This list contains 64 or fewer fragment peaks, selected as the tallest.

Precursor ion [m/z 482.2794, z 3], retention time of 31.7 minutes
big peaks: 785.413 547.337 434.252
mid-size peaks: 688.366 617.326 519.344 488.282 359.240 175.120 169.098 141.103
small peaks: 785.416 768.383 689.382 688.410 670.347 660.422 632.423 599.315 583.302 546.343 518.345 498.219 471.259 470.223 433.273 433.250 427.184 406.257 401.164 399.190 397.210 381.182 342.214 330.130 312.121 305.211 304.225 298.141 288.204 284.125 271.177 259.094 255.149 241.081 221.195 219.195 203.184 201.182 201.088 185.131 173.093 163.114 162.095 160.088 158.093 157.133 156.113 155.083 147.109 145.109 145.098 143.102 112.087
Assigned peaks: b1 = 434.252 | b2 = 547.337 | y6 = 688.366 | y5 = 617.326 | a2 = 519.344 | y1 = 175.120 | internal PA-CO = 141.103 | y4 = 488.282 | internal PA = 169.098 | y3 = 359.240 | internal PAE = 298.141 | internal AE = 201.088 | internal AEE = 330.130 | b3 = 660.422 | a1 = 406.257 | cleaved tag = 305.211 | internal PAEE = 427.184 | internal PAEEA = 498.219 | y1-NH3 = 158.093 | y2-NH3 = 271.177 | internal AEE-H2O = 312.121 | internal AE-CO = 173.093 | y7 = 785.416 | internal EE = 259.094 | y5-H2O = 599.315 | a3 = 632.423 | internal AEEA = 401.164 | y7-NH3 = 768.383 | y2 = 288.204 | y3-NH3 = 342.214 | internal EE-H2O = 241.081 | y6-H2O = 670.347 | imm. R-NH3 = 112.087 | y4-NH3 = 471.259
Ranking:
* [+304.2054]-ELIPAEEALR | 99%
PTMs: an iTRAQ 8-plex tag on the N-terminus
Molecular formula: C57[13C]7H109N16[15N]O20
Monoisotopic mass: 1443.8240 Da
Share of listed intensity explained: 76%
Source protein: Plectin (Plec, Q9QXS1)
Observed mass: 1443.816 Da
Stretches of unproven order: none

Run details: The analysed material came from Mus musculus. Recorded for this sample: material: cultured fibroblast cells; time: 24 h treatment; medium: DMEM with 10% fetal bovine serum; mixed in run: normal NIH-3T3 and Ras-transformed NIH-3T3 cells treated with vehicle (DMSO), geldanamycin, PU-H71 or pochoxime A. Protein digestion was performed with trypsin. Acquisition was done on TripleTOF 5600.